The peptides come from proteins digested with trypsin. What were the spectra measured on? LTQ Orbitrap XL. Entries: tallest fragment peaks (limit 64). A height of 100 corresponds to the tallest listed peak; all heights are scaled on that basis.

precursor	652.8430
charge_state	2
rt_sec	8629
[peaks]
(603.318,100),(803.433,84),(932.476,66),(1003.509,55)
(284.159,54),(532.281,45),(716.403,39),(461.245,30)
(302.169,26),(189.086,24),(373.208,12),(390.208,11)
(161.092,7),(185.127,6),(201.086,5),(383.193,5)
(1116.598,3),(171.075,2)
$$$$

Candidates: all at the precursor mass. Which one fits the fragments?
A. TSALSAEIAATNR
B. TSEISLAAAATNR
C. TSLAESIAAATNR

The peptide is TSLAESIAAATNR (C).

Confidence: secure
Peak labels:
390.208  y(3)
461.245  y(4)
532.281  y(5)
603.318  y(6)
716.403  y(7)
803.433  y(8)
932.476  y(9)
1003.509  y(10)
1116.598  y(11)
189.086  b(2)
302.169  b(3)
373.208  b(4)
171.075  b(2)-H2O
284.159  b(3)-H2O
161.092  a(2)
185.127  LA internal
201.086  AE internal